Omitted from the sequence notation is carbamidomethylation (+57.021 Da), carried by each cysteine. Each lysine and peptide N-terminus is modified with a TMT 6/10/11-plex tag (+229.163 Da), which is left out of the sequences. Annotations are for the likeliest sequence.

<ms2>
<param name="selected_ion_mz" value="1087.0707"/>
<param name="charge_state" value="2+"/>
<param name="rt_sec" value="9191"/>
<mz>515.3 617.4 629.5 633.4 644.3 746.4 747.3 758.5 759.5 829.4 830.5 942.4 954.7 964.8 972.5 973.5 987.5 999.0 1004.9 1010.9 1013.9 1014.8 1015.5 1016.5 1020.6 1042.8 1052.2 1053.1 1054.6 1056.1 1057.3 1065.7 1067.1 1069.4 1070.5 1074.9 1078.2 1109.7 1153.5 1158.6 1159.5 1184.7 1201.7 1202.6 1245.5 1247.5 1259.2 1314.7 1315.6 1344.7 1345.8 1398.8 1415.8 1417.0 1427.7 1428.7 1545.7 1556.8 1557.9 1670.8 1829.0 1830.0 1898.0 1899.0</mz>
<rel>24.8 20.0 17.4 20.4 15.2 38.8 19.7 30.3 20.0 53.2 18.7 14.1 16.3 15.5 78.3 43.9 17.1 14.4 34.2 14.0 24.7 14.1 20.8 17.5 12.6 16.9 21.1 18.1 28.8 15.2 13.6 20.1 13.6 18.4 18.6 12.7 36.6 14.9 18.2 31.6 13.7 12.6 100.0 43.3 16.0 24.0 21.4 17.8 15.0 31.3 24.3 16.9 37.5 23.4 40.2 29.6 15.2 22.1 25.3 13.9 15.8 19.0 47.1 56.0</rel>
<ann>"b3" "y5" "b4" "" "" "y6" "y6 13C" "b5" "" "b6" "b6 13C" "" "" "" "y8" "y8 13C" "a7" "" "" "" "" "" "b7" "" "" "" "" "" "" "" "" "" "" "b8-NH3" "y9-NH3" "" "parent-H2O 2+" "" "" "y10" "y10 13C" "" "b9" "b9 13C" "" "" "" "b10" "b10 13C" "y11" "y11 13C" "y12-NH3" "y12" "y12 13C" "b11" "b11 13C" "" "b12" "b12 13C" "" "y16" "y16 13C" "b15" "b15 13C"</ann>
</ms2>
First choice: DGLNEAWADLLELIDTR
Confidence in the match: near certain
Could also be: none
Mass error: +0.1 ppm
Matched intensity: 67%
Protein: Spectrin beta chain, non-erythrocytic 1 (SPTBN1, Q01082)
Taxon: Homo sapiens
Neutral mass: 2172.127 Da

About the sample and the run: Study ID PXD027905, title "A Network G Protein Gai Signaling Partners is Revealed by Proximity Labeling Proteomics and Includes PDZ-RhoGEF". Organism(s): Homo sapiens. Proteins were cut into peptides with trypsin. These are CID spectra acquired on Orbitrap Fusion. Fragment m/z values are accurate only to about 0.5.